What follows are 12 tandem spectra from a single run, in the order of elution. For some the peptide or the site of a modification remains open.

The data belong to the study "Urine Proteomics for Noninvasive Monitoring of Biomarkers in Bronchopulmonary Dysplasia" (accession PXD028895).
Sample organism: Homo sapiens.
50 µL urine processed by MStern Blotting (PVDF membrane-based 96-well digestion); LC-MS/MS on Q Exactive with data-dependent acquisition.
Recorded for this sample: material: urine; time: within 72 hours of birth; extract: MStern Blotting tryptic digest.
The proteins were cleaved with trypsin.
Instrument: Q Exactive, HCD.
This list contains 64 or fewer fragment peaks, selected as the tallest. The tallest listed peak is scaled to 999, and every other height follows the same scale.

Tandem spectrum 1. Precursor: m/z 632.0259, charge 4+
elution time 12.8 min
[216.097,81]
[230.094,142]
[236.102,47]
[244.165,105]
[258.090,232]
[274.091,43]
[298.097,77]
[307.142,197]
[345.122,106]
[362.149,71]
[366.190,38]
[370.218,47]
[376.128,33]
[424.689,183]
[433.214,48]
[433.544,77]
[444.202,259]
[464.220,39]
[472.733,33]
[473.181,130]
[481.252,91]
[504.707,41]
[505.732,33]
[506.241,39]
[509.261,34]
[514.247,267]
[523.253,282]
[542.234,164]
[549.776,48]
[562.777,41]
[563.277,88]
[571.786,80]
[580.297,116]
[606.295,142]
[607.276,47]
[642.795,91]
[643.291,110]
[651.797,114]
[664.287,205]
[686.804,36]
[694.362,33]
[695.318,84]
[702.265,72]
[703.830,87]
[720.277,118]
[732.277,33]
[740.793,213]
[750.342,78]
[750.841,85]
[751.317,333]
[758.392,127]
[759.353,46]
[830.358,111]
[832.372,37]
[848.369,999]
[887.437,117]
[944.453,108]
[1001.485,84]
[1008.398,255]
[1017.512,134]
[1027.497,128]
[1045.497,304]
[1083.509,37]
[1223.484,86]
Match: (+27.99)-GKRPYQEGTPC(+57.02)SQC(+57.02)PSGYHC(+57.02)K, probability 80% or GK(+27.99)RPYQEGTPC(+57.02)SQC(+57.02)PSGYHC(+57.02)K, probability 5% or something unlisted, probability 15%
Too few site-determining ions to place the modification firmly.
Source protein: Peptidase inhibitor 16 (PI16, Q6UXB8)
Fragment matches (top candidate):
[216.097,81] [internal SQ]
[230.094,142] [internal PC(+57.02)-CO]
[236.102,47] [?]
[244.165,105] [?]
[258.090,232] [internal PC(+57.02)]
[274.091,43] [?]
[298.097,77] [internal HC(+57.02)]
[307.142,197] [y2]
[345.122,106] [internal PC(+57.02)S]
[362.149,71] [?]
[366.190,38] [?]
[370.218,47] [b3]
[376.128,33] [internal C(+57.02)SQ]
[424.689,183] [y7^2]
[433.214,48] [?]
[433.544,77] [?]
[444.202,259] [y3]
[464.220,39] [b8-NH3^2]
[472.733,33] [b8^2]
[473.181,130] [internal PC(+57.02)SQ]
[481.252,91] [?]
[504.707,41] [y8^2]
[505.732,33] [?]
[506.241,39] [?]
[509.261,34] [?]
[514.247,267] [b9-H2O^2]
[523.253,282] [b9^2]
[542.234,164] [internal PSGYH]
[549.776,48] [?]
[562.777,41] [b10-H2O^2]
[563.277,88] [b10-NH3^2]
[571.786,80] [b10^2]
[580.297,116] [?]
[606.295,142] [?]
[607.276,47] [y4]
[642.795,91] [b11-H2O^2]
[643.291,110] [b11-NH3^2]
[651.797,114] [b11^2]
[664.287,205] [y5]
[686.804,36] [b12-NH3^2]
[694.362,33] [?]
[695.318,84] [b12^2]
[702.265,72] [internal PSGYHC(+57.02)]
[703.830,87] [?]
[720.277,118] [?]
[732.277,33] [y12-NH3^2]
[740.793,213] [y12^2]
[750.342,78] [b13-H2O^2]
[750.841,85] [b13-NH3^2]
[751.317,333] [y6]
[758.392,127] [b6]
[759.353,46] [b13^2]
[830.358,111] [y7-H2O]
[832.372,37] [?]
[848.369,999] [y7]
[887.437,117] [b7]
[944.453,108] [b8]
[1001.485,84] [?]
[1008.398,255] [y8]
[1017.512,134] [a9]
[1027.497,128] [b9-H2O]
[1045.497,304] [b9]
[1083.509,37] [?]
[1223.484,86] [y10]

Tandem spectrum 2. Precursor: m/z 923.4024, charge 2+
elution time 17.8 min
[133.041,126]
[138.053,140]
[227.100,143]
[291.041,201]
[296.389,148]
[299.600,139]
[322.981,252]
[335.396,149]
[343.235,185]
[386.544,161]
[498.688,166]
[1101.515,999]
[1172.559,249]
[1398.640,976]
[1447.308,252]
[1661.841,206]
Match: EGTC(+57.02)PEAPT(+27.99)DEC(+57.02)KPVK, probability 20% or EGTC(+57.02)PEAPTDEC(+57.02)K(+27.99)PVK, probability 15% or something unlisted, probability 65%
Too few site-determining ions to place the modification firmly.
Fragment matches (top candidate):
[133.041,126] [immonium C(cam)]
[138.053,140] [?]
[227.100,143] [?]
[291.041,201] [?]
[296.389,148] [?]
[299.600,139] [?]
[322.981,252] [?]
[335.396,149] [?]
[343.235,185] [y3]
[386.544,161] [?]
[498.688,166] [?]
[1101.515,999] [y9]
[1172.559,249] [y10]
[1398.640,976] [y12]
[1447.308,252] [?]
[1661.841,206] [?]

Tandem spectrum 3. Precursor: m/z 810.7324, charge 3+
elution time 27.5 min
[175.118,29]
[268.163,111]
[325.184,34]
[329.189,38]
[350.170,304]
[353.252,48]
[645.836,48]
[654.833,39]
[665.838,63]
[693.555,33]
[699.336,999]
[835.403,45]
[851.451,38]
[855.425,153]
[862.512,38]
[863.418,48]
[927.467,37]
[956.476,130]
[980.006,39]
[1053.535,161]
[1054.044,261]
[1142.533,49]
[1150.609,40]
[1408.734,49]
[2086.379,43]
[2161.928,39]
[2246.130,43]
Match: unassigned

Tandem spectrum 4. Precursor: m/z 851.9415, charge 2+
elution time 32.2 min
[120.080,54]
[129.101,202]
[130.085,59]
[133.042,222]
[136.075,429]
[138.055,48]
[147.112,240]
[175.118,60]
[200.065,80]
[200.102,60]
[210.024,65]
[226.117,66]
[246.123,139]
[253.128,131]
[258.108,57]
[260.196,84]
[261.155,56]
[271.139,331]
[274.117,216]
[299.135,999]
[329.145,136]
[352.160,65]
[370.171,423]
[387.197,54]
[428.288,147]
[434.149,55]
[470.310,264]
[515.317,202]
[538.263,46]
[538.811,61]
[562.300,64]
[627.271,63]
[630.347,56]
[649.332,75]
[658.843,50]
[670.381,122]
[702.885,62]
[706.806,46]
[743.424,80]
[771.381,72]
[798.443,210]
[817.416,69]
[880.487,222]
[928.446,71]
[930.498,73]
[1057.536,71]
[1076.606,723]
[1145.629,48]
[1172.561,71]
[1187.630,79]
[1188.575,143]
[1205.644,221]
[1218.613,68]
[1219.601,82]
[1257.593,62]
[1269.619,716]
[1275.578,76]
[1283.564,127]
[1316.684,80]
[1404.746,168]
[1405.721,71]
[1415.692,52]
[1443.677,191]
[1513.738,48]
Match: (+27.99)-NGVAQEPVHLDSPAIK, probability 85% or something unlisted, probability 15%
Monoisotopic mass: 1701.8686 Da; Source protein: Alpha-1B-glycoprotein (A1BG, P04217)
Fragment matches:
[120.080,54] [?]
[129.101,202] [y1-H2O]
[130.085,59] [y1-NH3]
[133.042,222] [?]
[136.075,429] [?]
[138.055,48] [?]
[147.112,240] [y1]
[175.118,60] [?]
[200.065,80] [b2]
[200.102,60] [internal AQ]
[210.024,65] [?]
[226.117,66] [?]
[246.123,139] [?]
[253.128,131] [?]
[258.108,57] [internal QE]
[260.196,84] [y2]
[261.155,56] [?]
[271.139,331] [a3]
[274.117,216] [?]
[299.135,999] [b3]
[329.145,136] [internal AQE]
[352.160,65] [b4-H2O]
[370.171,423] [b4]
[387.197,54] [?]
[428.288,147] [y4]
[434.149,55] [?]
[470.310,264] [?]
[515.317,202] [y5]
[538.263,46] [?]
[538.811,61] [y10^2]
[562.300,64] [internal PVHLD]
[627.271,63] [b6]
[630.347,56] [y6]
[649.332,75] [internal PVHLDS]
[658.843,50] [y12-NH3^2]
[670.381,122] [?]
[702.885,62] [y13^2]
[706.806,46] [?]
[743.424,80] [y7]
[771.381,72] [?]
[798.443,210] [?]
[817.416,69] [?]
[880.487,222] [y8]
[928.446,71] [?]
[930.498,73] [?]
[1057.536,71] [?]
[1076.606,723] [y10]
[1145.629,48] [?]
[1172.561,71] [?]
[1187.630,79] [y11-H2O]
[1188.575,143] [b11]
[1205.644,221] [y11]
[1218.613,68] [?]
[1219.601,82] [?]
[1257.593,62] [b12-H2O]
[1269.619,716] [?]
[1275.578,76] [b12]
[1283.564,127] [?]
[1316.684,80] [y12-NH3]
[1404.746,168] [y13]
[1405.721,71] [?]
[1415.692,52] [a14]
[1443.677,191] [b14]
[1513.738,48] [?]

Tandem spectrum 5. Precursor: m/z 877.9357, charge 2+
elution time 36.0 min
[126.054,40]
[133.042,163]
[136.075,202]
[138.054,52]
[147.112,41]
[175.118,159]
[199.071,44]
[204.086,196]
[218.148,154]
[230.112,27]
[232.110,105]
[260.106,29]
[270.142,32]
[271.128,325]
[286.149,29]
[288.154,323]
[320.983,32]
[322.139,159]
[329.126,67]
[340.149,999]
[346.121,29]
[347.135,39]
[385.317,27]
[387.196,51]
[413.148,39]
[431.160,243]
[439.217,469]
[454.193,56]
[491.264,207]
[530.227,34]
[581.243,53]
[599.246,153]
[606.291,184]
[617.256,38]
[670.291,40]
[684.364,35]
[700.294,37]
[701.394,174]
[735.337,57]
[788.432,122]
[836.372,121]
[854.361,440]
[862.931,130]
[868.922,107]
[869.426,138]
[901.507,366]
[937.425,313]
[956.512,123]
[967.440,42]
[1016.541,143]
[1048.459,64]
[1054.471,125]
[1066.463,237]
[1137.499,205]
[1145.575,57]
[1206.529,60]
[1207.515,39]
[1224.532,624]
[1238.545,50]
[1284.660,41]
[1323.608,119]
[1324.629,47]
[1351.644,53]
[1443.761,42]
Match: (+27.99)-VYYREDLSPSITQR, probability 85% or something unlisted, probability 15%
Monoisotopic mass: 1753.8635 Da; Source protein: Nidogen-1 (NID1, P14543)
Fragment matches:
[126.054,40] [?]
[133.042,163] [?]
[136.075,202] [immonium Y]
[138.054,52] [?]
[147.112,41] [?]
[175.118,159] [y1]
[199.071,44] [?]
[204.086,196] [?]
[218.148,154] [?]
[230.112,27] [?]
[232.110,105] [?]
[260.106,29] [?]
[270.142,32] [?]
[271.128,325] [?]
[286.149,29] [y2-NH3]
[288.154,323] [?]
[320.983,32] [?]
[322.139,159] [?]
[329.126,67] [?]
[340.149,999] [?]
[346.121,29] [?]
[347.135,39] [?]
[385.317,27] [?]
[387.196,51] [y3-NH3]
[413.148,39] [?]
[431.160,243] [?]
[439.217,469] [?]
[454.193,56] [b3]
[491.264,207] [?]
[530.227,34] [?]
[581.243,53] [?]
[599.246,153] [?]
[606.291,184] [?]
[617.256,38] [?]
[670.291,40] [?]
[684.364,35] [y6-NH3]
[700.294,37] [?]
[701.394,174] [y6]
[735.337,57] [?]
[788.432,122] [y7]
[836.372,121] [b6-H2O]
[854.361,440] [b6]
[862.931,130] [?]
[868.922,107] [precursor-H2O^2]
[869.426,138] [precursor-NH3^2]
[901.507,366] [y8]
[937.425,313] [?]
[956.512,123] [?]
[967.440,42] [b7]
[1016.541,143] [y9]
[1048.459,64] [?]
[1054.471,125] [b8]
[1066.463,237] [?]
[1137.499,205] [?]
[1145.575,57] [y10]
[1206.529,60] [?]
[1207.515,39] [?]
[1224.532,624] [?]
[1238.545,50] [b10]
[1284.660,41] [y11-NH3]
[1323.608,119] [?]
[1324.629,47] [?]
[1351.644,53] [b11]
[1443.761,42] [?]

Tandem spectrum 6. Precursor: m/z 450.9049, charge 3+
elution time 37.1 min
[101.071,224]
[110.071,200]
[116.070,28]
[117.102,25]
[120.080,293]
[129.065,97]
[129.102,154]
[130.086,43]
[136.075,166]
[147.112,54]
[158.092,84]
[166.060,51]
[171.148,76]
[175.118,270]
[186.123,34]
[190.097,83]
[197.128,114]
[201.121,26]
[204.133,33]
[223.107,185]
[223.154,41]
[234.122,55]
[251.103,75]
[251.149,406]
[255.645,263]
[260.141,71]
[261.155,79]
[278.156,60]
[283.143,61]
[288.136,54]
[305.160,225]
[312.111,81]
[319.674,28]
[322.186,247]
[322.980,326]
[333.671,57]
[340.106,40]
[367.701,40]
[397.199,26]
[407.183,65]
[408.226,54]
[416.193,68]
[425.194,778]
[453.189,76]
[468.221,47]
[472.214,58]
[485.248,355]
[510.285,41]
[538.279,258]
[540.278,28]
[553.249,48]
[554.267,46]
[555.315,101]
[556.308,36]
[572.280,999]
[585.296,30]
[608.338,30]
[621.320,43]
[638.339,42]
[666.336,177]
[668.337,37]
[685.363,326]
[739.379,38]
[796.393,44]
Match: unidentified

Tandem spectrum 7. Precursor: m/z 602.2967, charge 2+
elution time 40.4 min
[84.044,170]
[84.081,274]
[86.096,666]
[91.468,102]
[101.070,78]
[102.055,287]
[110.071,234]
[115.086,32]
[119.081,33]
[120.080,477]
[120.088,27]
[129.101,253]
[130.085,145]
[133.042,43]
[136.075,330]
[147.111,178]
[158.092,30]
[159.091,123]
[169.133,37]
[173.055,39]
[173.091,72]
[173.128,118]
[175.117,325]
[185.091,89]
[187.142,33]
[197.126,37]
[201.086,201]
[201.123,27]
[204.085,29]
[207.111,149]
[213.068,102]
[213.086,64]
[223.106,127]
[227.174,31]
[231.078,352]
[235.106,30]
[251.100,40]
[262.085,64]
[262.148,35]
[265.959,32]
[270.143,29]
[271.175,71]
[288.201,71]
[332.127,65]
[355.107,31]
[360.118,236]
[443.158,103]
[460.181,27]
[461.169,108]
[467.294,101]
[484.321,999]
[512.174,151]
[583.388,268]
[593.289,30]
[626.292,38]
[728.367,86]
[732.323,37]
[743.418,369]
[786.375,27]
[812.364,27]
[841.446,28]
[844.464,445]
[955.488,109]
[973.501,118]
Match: (+27.99)-MAETC(+57.02)VPVLR, probability 85% or something unlisted, probability 15%
Monoisotopic mass: 1202.5788 Da; Source protein: Uromodulin (UMOD, P07911)
Fragment matches:
[84.044,170] [immonium E-H2O]
[84.081,274] [?]
[86.096,666] [immonium L/I]
[91.468,102] [?]
[101.070,78] [?]
[102.055,287] [immonium E]
[110.071,234] [?]
[115.086,32] [?]
[119.081,33] [?]
[120.080,477] [?]
[120.088,27] [?]
[129.101,253] [?]
[130.085,145] [?]
[133.042,43] [immonium C(cam)]
[136.075,330] [?]
[147.111,178] [?]
[158.092,30] [y1-NH3]
[159.091,123] [?]
[169.133,37] [internal VP-CO]
[173.055,39] [?]
[173.091,72] [internal AE-CO]
[173.128,118] [?]
[175.117,325] [y1]
[185.091,89] [?]
[187.142,33] [?]
[197.126,37] [internal VP]
[201.086,201] [internal AE]
[201.123,27] [?]
[204.085,29] [?]
[207.111,149] [?]
[213.068,102] [b2-H2O]
[213.086,64] [?]
[223.106,127] [?]
[227.174,31] [?]
[231.078,352] [b2]
[235.106,30] [?]
[251.100,40] [?]
[262.085,64] [internal TC(+57.02)]
[262.148,35] [?]
[265.959,32] [?]
[270.143,29] [?]
[271.175,71] [y2-NH3]
[288.201,71] [y2]
[332.127,65] [a3]
[355.107,31] [?]
[360.118,236] [b3]
[443.158,103] [b4-H2O]
[460.181,27] [?]
[461.169,108] [b4]
[467.294,101] [y4-NH3]
[484.321,999] [y4]
[512.174,151] [?]
[583.388,268] [y5]
[593.289,30] [precursor-H2O^2]
[626.292,38] [?]
[728.367,86] [?]
[732.323,37] [?]
[743.418,369] [y6]
[786.375,27] [?]
[812.364,27] [?]
[841.446,28] [?]
[844.464,445] [y7]
[955.488,109] [y8-H2O]
[973.501,118] [y8]

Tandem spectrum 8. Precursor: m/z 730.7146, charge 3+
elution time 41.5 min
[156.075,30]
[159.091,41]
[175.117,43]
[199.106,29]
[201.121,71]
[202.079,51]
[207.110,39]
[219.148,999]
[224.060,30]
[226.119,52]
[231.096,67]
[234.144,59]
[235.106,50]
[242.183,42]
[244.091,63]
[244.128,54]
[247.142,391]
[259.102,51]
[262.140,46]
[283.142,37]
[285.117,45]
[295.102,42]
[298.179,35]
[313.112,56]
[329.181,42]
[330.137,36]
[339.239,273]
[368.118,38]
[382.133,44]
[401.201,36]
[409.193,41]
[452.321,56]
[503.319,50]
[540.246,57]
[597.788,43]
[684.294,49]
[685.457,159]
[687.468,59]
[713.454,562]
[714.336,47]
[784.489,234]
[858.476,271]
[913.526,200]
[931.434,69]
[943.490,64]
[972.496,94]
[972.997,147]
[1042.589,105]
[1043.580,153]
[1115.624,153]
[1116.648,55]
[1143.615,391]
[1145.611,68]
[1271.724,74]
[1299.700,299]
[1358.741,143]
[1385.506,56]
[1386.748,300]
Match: VFSNGADLSGVTEEAPLKLS(+27.99)K, probability 85% or something unlisted, probability 15%
Monoisotopic mass: 2189.1216 Da; Source protein: Alpha-1-antitrypsin (SERPINA1, P01009)
Fragment matches:
[156.075,30] [?]
[159.091,41] [?]
[175.117,43] [?]
[199.106,29] [?]
[201.121,71] [internal LS]
[202.079,51] [internal SN]
[207.110,39] [internal FS-CO]
[219.148,999] [a2]
[224.060,30] [?]
[226.119,52] [?]
[231.096,67] [internal TE]
[234.144,59] [?]
[235.106,50] [internal FS]
[242.183,42] [?]
[244.091,63] [internal GAD]
[244.128,54] [y2-H2O]
[247.142,391] [b2]
[259.102,51] [internal SNG]
[262.140,46] [y2]
[283.142,37] [?]
[285.117,45] [?]
[295.102,42] [?]
[298.179,35] [?]
[313.112,56] [?]
[329.181,42] [?]
[330.137,36] [internal SNGA]
[339.239,273] [internal PLK]
[368.118,38] [?]
[382.133,44] [?]
[401.201,36] [?]
[409.193,41] [?]
[452.321,56] [internal PLKL]
[503.319,50] [y4]
[540.246,57] [?]
[597.788,43] [?]
[684.294,49] [?]
[685.457,159] [?]
[687.468,59] [?]
[713.454,562] [y6]
[714.336,47] [?]
[784.489,234] [y7]
[858.476,271] [?]
[913.526,200] [y8]
[931.434,69] [b10-NH3]
[943.490,64] [?]
[972.496,94] [y19^2]
[972.997,147] [y19^2 13C]
[1042.589,105] [y9]
[1043.580,153] [?]
[1115.624,153] [?]
[1116.648,55] [?]
[1143.615,391] [y10]
[1145.611,68] [?]
[1271.724,74] [?]
[1299.700,299] [y12]
[1358.741,143] [?]
[1385.506,56] [?]
[1386.748,300] [y13]

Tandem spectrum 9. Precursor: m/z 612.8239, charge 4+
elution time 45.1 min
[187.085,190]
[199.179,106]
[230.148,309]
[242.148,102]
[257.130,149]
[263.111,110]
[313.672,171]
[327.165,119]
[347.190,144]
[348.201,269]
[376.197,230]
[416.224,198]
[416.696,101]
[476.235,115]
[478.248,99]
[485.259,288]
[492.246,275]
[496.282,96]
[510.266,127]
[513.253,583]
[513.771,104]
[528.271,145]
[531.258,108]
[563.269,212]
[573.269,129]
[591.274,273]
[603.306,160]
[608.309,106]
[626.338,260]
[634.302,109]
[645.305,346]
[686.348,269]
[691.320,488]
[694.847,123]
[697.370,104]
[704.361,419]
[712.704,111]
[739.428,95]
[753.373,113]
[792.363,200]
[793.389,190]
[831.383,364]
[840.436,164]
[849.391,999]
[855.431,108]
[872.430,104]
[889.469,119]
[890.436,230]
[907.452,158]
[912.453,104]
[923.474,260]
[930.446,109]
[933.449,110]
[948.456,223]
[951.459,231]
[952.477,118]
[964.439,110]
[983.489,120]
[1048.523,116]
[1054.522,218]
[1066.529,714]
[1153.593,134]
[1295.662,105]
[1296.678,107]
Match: (+27.99)-HPLHLLEDAVTKPELRPC(+57.02)PTP, probability 85% or something unlisted, probability 15%
Monoisotopic mass: 2447.2631 Da; Source protein: Agrin (AGRN, O00468)
Fragment matches:
[187.085,190] [?]
[199.179,106] [?]
[230.148,309] [?]
[242.148,102] [?]
[257.130,149] [b4^2]
[263.111,110] [b2]
[313.672,171] [b5^2]
[327.165,119] [?]
[347.190,144] [?]
[348.201,269] [a3]
[376.197,230] [b3]
[416.224,198] [?]
[416.696,101] [?]
[476.235,115] [y8-H2O^2]
[478.248,99] [?]
[485.259,288] [a4]
[492.246,275] [b8^2]
[496.282,96] [internal PELR]
[510.266,127] [?]
[513.253,583] [b4]
[513.771,104] [?]
[528.271,145] [?]
[531.258,108] [?]
[563.269,212] [?]
[573.269,129] [?]
[591.274,273] [?]
[603.306,160] [?]
[608.309,106] [y16^3]
[626.338,260] [b5]
[634.302,109] [?]
[645.305,346] [?]
[686.348,269] [?]
[691.320,488] [?]
[694.847,123] [?]
[697.370,104] [?]
[704.361,419] [?]
[712.704,111] [?]
[739.428,95] [b6]
[753.373,113] [?]
[792.363,200] [?]
[793.389,190] [?]
[831.383,364] [?]
[840.436,164] [y7]
[849.391,999] [?]
[855.431,108] [y15^2]
[872.430,104] [?]
[889.469,119] [?]
[890.436,230] [?]
[907.452,158] [?]
[912.453,104] [?]
[923.474,260] [?]
[930.446,109] [?]
[933.449,110] [?]
[948.456,223] [?]
[951.459,231] [y8-H2O]
[952.477,118] [?]
[964.439,110] [?]
[983.489,120] [b8]
[1048.523,116] [y9-H2O]
[1054.522,218] [b9]
[1066.529,714] [y9]
[1153.593,134] [b10]
[1295.662,105] [y11]
[1296.678,107] [?]

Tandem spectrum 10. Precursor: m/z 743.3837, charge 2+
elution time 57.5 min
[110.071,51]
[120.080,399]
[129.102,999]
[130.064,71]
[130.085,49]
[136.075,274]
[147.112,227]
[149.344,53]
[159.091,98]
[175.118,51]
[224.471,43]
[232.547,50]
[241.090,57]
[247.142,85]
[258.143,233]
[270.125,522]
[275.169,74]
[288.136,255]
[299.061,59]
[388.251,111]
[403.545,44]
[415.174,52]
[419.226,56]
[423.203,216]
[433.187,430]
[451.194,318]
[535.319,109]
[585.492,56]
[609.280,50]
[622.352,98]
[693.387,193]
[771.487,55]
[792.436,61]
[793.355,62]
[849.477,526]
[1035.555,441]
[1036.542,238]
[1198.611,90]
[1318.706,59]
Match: (+27.99)-MKYWGVASFLQK, probability 85% or something unlisted, probability 15%
Monoisotopic mass: 1484.7486 Da; Source protein: Retinol-binding protein 4 (RBP4, P02753)
Fragment matches:
[110.071,51] [?]
[120.080,399] [immonium F]
[129.102,999] [y1-H2O]
[130.064,71] [?]
[130.085,49] [y1-NH3]
[136.075,274] [immonium Y]
[147.112,227] [y1]
[149.344,53] [?]
[159.091,98] [immonium W]
[175.118,51] [?]
[224.471,43] [?]
[232.547,50] [?]
[241.090,57] [?]
[247.142,85] [?]
[258.143,233] [y2-NH3]
[270.125,522] [b2-H2O]
[275.169,74] [y2]
[288.136,255] [b2]
[299.061,59] [?]
[388.251,111] [y3]
[403.545,44] [?]
[415.174,52] [?]
[419.226,56] [internal ASFL]
[423.203,216] [a3]
[433.187,430] [b3-H2O]
[451.194,318] [b3]
[535.319,109] [y4]
[585.492,56] [?]
[609.280,50] [?]
[622.352,98] [y5]
[693.387,193] [y6]
[771.487,55] [?]
[792.436,61] [?]
[793.355,62] [b6]
[849.477,526] [y8]
[1035.555,441] [y9]
[1036.542,238] [?]
[1198.611,90] [y10]
[1318.706,59] [?]

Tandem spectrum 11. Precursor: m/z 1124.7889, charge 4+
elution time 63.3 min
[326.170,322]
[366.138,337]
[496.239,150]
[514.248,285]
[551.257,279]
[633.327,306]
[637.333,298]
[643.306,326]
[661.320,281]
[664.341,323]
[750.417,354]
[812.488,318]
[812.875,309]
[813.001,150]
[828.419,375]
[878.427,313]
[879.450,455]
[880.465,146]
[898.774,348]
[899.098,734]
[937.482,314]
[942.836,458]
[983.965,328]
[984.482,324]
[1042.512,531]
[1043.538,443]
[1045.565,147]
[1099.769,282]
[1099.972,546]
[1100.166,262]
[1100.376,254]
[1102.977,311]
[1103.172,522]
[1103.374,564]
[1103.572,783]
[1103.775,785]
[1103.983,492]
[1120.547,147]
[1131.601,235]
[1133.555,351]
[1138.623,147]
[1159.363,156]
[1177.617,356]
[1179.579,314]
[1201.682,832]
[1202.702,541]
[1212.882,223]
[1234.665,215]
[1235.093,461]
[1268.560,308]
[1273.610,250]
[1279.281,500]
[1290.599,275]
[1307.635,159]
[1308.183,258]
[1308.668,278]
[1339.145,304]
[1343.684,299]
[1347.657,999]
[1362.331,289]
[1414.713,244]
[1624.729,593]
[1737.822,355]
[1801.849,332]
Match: SPIDTFPTDPIKESSWPQGFGQLTQLGMEQHYELGEYIR at M+1, probability 70% or SPIDTFPTDPIKESSWPQ(+0.98)GFGQLTQLGMEQHYELGEYIR, probability 5% or something unlisted, probability 25%
The 1 Da shift has two readings: isotope or deamidation.
Fragment matches (top candidate):
[326.170,322] [internal PID]
[366.138,337] [?]
[496.239,150] [b5-H2O]
[514.248,285] [b5]
[551.257,279] [?]
[633.327,306] [a6]
[637.333,298] [y5]
[643.306,326] [b6-H2O]
[661.320,281] [b6]
[664.341,323] [?]
[750.417,354] [y6]
[812.488,318] [?]
[812.875,309] [y13^2]
[813.001,150] [?]
[828.419,375] [?]
[878.427,313] [?]
[879.450,455] [y7]
[880.465,146] [?]
[898.774,348] [y23^3]
[899.098,734] [?]
[937.482,314] [?]
[942.836,458] [?]
[983.965,328] [y16^2]
[984.482,324] [?]
[1042.512,531] [y8]
[1043.538,443] [?]
[1045.565,147] [?]
[1099.769,282] [?]
[1099.972,546] [?]
[1100.166,262] [?]
[1100.376,254] [?]
[1102.977,311] [?]
[1103.172,522] [?]
[1103.374,564] [?]
[1103.572,783] [?]
[1103.775,785] [?]
[1103.983,492] [?]
[1120.547,147] [?]
[1131.601,235] [?]
[1133.555,351] [?]
[1138.623,147] [?]
[1159.363,156] [?]
[1177.617,356] [?]
[1179.579,314] [y9]
[1201.682,832] [?]
[1202.702,541] [?]
[1212.882,223] [?]
[1234.665,215] [?]
[1235.093,461] [y21^2]
[1268.560,308] [?]
[1273.610,250] [?]
[1279.281,500] [?]
[1290.599,275] [y10-NH3]
[1307.635,159] [y10]
[1308.183,258] [?]
[1308.668,278] [?]
[1339.145,304] [y23-NH3^2]
[1343.684,299] [?]
[1347.657,999] [y23^2]
[1362.331,289] [?]
[1414.713,244] [?]
[1624.729,593] [y13]
[1737.822,355] [y14]
[1801.849,332] [b16]

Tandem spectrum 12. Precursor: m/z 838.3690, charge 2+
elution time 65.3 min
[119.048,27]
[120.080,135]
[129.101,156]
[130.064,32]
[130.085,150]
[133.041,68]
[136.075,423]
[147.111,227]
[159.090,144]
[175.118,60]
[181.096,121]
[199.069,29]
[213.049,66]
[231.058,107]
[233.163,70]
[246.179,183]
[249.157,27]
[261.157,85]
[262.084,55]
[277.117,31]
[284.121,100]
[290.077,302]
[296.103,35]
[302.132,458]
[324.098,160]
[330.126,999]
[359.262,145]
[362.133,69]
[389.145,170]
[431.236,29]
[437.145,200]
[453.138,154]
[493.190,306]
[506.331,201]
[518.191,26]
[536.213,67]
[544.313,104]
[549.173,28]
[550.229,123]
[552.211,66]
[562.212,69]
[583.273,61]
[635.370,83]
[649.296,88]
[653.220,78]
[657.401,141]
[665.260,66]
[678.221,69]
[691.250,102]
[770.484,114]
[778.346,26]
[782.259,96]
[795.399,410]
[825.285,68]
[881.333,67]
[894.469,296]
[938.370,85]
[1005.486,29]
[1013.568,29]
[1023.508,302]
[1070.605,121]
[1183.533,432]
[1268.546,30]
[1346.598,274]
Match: (+27.99)-SDVYC(+57.02)EVC(+57.02)EFLVK, probability 85% or something unlisted, probability 15%
Monoisotopic mass: 1674.7269 Da; Source protein: Prosaposin (PSAP, P07602)
Fragment matches:
[119.048,27] [?]
[120.080,135] [immonium F]
[129.101,156] [y1-H2O]
[130.064,32] [?]
[130.085,150] [y1-NH3]
[133.041,68] [immonium C(cam)]
[136.075,423] [immonium Y]
[147.111,227] [y1]
[159.090,144] [?]
[175.118,60] [?]
[181.096,121] [?]
[199.069,29] [?]
[213.049,66] [b2-H2O]
[231.058,107] [b2]
[233.163,70] [internal FL-CO]
[246.179,183] [y2]
[249.157,27] [?]
[261.157,85] [internal FL]
[262.084,55] [internal C(+57.02)E-CO]
[277.117,31] [internal EF]
[284.121,100] [?]
[290.077,302] [internal C(+57.02)E]
[296.103,35] [internal YC(+57.02)-CO]
[302.132,458] [a3]
[324.098,160] [internal YC(+57.02)]
[330.126,999] [b3]
[359.262,145] [y3]
[362.133,69] [?]
[389.145,170] [internal C(+57.02)EV]
[431.236,29] [?]
[437.145,200] [internal C(+57.02)EF]
[453.138,154] [internal YC(+57.02)E]
[493.190,306] [b4]
[506.331,201] [y4]
[518.191,26] [internal EVC(+57.02)E]
[536.213,67] [internal VC(+57.02)EF]
[544.313,104] [?]
[549.173,28] [internal C(+57.02)EVC(+57.02)]
[550.229,123] [internal C(+57.02)EFL]
[552.211,66] [internal VYC(+57.02)E]
[562.212,69] [?]
[583.273,61] [y9-H2O^2]
[635.370,83] [y5]
[649.296,88] [?]
[653.220,78] [b5]
[657.401,141] [?]
[665.260,66] [?]
[678.221,69] [?]
[691.250,102] [?]
[770.484,114] [?]
[778.346,26] [?]
[782.259,96] [b6]
[795.399,410] [y6]
[825.285,68] [?]
[881.333,67] [b7]
[894.469,296] [y7]
[938.370,85] [?]
[1005.486,29] [?]
[1013.568,29] [?]
[1023.508,302] [y8]
[1070.605,121] [?]
[1183.533,432] [y9]
[1268.546,30] [?]
[1346.598,274] [y10]